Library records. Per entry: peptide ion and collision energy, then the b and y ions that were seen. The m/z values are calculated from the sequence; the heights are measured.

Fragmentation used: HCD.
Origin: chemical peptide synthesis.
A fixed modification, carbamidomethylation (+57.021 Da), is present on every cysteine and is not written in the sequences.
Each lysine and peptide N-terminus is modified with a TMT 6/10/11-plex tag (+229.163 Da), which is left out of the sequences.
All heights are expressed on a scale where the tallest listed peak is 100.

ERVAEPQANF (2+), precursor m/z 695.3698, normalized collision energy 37
[166.09,7.0] = y1 / [280.13,8.0] = y2 / [359.21,3.0] = b1 / [407.73,35.0] = b5^2 / [456.26,28.0] = b6^2 /
[515.31,8.0] = b2 / [520.29,100.0] = b7^2 / [555.81,33.0] = b8^2 / [576.28,9.0] = y5 / [612.83,38.0] = b9^2 /
[614.38,2.0] = b3 / [685.42,8.0] = b4 / [814.46,42.0] = b5 / [911.51,3.0] = b6 / [1031.53,3.0] = y9 /
[1039.57,20.0] = b7 / [1110.61,8.0] = b8 / [1224.65,4.0] = b9

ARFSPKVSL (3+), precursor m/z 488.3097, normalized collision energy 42
[132.10,43.2] = y1 / [219.13,82.7] = y2 / [229.16,100.0] = b2^2 / [301.21,34.6] = b1 / [302.69,19.8] = b3^2 /
[318.20,1.2] = y3 / [346.21,28.4] = b4^2 / [386.76,2.5] = y5^2 / [394.73,6.2] = b5^2 / [430.28,9.9] = y6^2 /
[457.31,11.1] = b2 / [573.36,23.5] = b6^2 / [581.86,7.4] = y8^2 / [604.38,2.5] = b3 / [622.90,2.5] = b7^2 /
[666.41,1.2] = b8^2 / [691.41,6.2] = b4 / [772.51,23.5] = y5 / [788.46,33.3] = b5 / [859.55,7.4] = y6 /
[1006.61,4.9] = y7

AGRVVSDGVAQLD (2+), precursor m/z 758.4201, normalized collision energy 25
[134.04,3.0] = y1 / [247.13,9.0] = y2 / [301.21,2.0] = b1 / [375.19,6.0] = y3 / [446.22,4.0] = y4 /
[457.77,80.0] = b7^2 / [486.28,1.0] = b8^2 / [535.81,8.0] = b9^2 / [571.33,12.0] = b10^2 / [602.31,12.0] = y6 /
[635.36,100.0] = b11^2 / [691.90,83.0] = b12^2 / [712.47,5.0] = b5 / [799.50,2.0] = b6 / [804.37,2.0] = y8 /
[914.53,20.0] = b7 / [1070.62,5.0] = b9 / [1141.65,7.0] = b10 / [1215.63,1.0] = y12 / [1269.71,4.0] = b11

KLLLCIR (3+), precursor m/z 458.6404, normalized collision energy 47
[175.12,76.0] = y1 / [288.20,14.0] = y2 / [294.22,48.0] = b1^2 / [350.76,86.0] = b2^2 / [407.30,100.0] = b3^2 /
[448.23,13.0] = y3 / [463.84,21.0] = b4^2 / [543.86,2.0] = b5^2 / [561.32,17.0] = y4 / [587.43,9.0] = b1 /
[674.40,12.0] = y5 / [700.51,5.0] = b2 / [787.49,12.0] = y6 / [813.60,6.0] = b3

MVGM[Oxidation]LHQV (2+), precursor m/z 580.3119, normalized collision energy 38
[118.09,6.8] = y1 / [246.14,21.6] = y2 / [361.21,20.3] = b1 / [383.20,31.1] = y3 / [457.74,28.4] = b6^2 /
[460.28,14.9] = b2 / [496.29,5.4] = y4 / [517.30,39.2] = b3 / [521.77,21.6] = b7^2 / [664.34,100.0] = b4 /
[777.42,95.9] = b5 / [914.48,14.9] = b6

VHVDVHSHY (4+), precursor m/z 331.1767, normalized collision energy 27
[182.08,28.0] = y1 / [233.65,30.0] = b2^2 / [272.12,21.0] = y4^2 / [283.19,5.0] = b3^2 / [319.14,17.0] = y2 /
[321.65,15.0] = y5^2 / [329.24,60.0] = b1 / [331.82,3.0] = y8^3 / [340.70,100.0] = b4^2 / [379.17,6.0] = y6^2 /
[390.23,7.0] = b5^2 / [406.17,22.0] = y3 / [428.70,8.0] = y7^2 / [458.76,15.0] = b6^2 / [466.30,76.0] = b2 /
[497.23,5.0] = y8^2 / [502.28,8.0] = b7^2 / [543.23,12.0] = y4 / [565.37,5.0] = b3 / [642.30,3.0] = y5 /
[680.39,45.0] = b4 / [757.33,11.0] = y6 / [779.46,36.0] = b5

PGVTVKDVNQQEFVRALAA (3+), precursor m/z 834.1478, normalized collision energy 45
[161.09,12.0] = y2 / [384.24,89.0] = b2 / [483.31,76.0] = b3 / [501.31,14.0] = y5 / [520.85,29.0] = b6^2 /
[578.36,100.0] = b7^2 / [584.36,58.0] = b4 / [600.38,10.0] = y6 / [627.89,32.0] = b8^2 / [683.43,24.0] = b5 /
[684.92,43.0] = b9^2 / [747.45,53.0] = y7 / [748.95,39.0] = b10^2 / [812.97,35.0] = b11^2 / [876.49,18.0] = y8 /
[877.50,43.0] = b12^2 / [1004.55,18.0] = y9 / [1246.65,12.0] = y11 / [1345.72,41.0] = y12 / [1460.75,15.0] = y13

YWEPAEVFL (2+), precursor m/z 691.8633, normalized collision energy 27
[132.10,2.0] = y1 / [279.17,76.0] = y2 / [378.24,3.0] = y3 / [393.23,2.0] = b1 / [579.31,3.0] = b2 /
[675.37,3.0] = y6 / [708.36,51.0] = b3 / [876.45,21.0] = b5 / [1005.49,100.0] = b6 / [1104.56,86.0] = b7 /
[1251.62,3.0] = b8

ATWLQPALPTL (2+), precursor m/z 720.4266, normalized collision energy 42
[132.10,3.0] = y1 / [233.15,41.0] = y2 / [301.21,23.0] = b1 / [330.20,50.0] = y3 / [402.26,50.0] = b2 /
[443.29,4.0] = y4 / [588.33,100.0] = b3 / [701.42,83.0] = b4 / [829.48,88.0] = b5 / [926.53,6.0] = b6 /
[997.57,10.0] = b7

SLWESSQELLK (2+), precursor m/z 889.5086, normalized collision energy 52
[317.20,100.0] = b1 / [376.28,16.0] = y1 / [430.29,41.0] = b2 / [489.36,6.0] = y2 / [602.44,2.0] = y3 /
[616.37,12.0] = b3 / [745.41,11.0] = b4 / [832.44,3.0] = b5 / [919.47,2.0] = b6

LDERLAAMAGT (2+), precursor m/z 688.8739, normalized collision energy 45
[120.07,27.0] = y1 / [177.09,16.0] = y2 / [248.12,2.0] = y3 / [343.25,45.0] = b1 / [379.16,2.0] = y4 /
[428.76,7.0] = b5^2 / [458.28,100.0] = b2 / [464.28,22.0] = b6^2 / [499.80,21.0] = b7^2 / [565.32,10.0] = b8^2 /
[587.32,33.0] = b3 / [600.83,2.0] = b9^2 / [743.42,4.0] = b4 / [790.42,11.0] = y8 / [856.51,2.0] = b5 /
[919.47,34.0] = y9 / [927.55,4.0] = b6 / [998.58,5.0] = b7 / [1034.49,3.0] = y10